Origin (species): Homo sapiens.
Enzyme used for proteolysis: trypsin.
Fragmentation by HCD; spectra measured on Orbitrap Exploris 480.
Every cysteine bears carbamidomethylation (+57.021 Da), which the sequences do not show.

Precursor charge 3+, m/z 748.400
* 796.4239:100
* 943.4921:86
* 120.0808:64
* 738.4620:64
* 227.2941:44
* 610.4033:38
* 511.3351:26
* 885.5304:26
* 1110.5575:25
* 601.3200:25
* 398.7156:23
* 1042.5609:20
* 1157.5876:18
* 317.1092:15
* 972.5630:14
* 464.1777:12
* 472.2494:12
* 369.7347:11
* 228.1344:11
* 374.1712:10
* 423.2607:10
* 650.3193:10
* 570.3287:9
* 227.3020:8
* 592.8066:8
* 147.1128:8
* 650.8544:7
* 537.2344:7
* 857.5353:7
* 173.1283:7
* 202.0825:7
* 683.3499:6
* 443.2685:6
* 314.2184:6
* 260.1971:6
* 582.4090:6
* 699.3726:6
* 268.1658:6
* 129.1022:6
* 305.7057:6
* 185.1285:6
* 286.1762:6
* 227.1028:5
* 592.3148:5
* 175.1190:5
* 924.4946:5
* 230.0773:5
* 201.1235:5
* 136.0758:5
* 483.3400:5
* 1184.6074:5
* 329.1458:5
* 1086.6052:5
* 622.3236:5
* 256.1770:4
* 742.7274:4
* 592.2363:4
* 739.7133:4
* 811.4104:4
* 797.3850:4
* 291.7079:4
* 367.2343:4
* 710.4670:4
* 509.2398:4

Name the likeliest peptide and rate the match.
{"VRVGVVQFSNDVFPEFYLK": 0.99}

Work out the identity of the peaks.
120.0808 [b2-NH3²⁺] | 129.1022 [y1-H2O] | 136.0758 [imm. Y] | 147.1128 [y1] | 202.0825 [internal SN] | 227.1028 [internal PE] | 228.1344 [internal VQ] | 230.0773 [internal ND] | 256.1770 [b2] | 260.1971 [y2] | 305.7057 [b6²⁺] | 317.1092 [internal SND] | 329.1458 [internal NDV] | 369.7347 [b7²⁺] | 374.1712 [internal FPE] | 398.7156 [y6²⁺] | 423.2607 [y3] | 443.2685 [b8²⁺] | 464.1777 [internal FSND] | 472.2494 [y7²⁺] | 483.3400 [a5] | 511.3351 [b5] | 537.2344 [internal PEFY] | 570.3287 [y4] | 582.4090 [a6] | 592.3148 [b11-H2O²⁺] | 592.8066 [b11-NH3²⁺] | 601.3200 [b11²⁺] | 610.4033 [b6] | 650.3193 [internal PEFYL] | 650.8544 [b12²⁺] | 699.3726 [y5] | 710.4670 [a7] | 738.4620 [b7] | 742.7274 [parent-NH3³⁺] | 796.4239 [y6] | 857.5353 [a8] | 885.5304 [b8] | 943.4921 [y7] | 972.5630 [b9] | 1042.5609 [y8] | 1086.6052 [b10] | 1157.5876 [y9] | 1184.6074 [b11-NH3]

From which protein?
Collagen alpha-3(VI) chain (COL6A3, P12111), residues 1473 to 1491.

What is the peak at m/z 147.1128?
m/z 147.1128 is identified as y1, representing the last residue (K), charge 1+.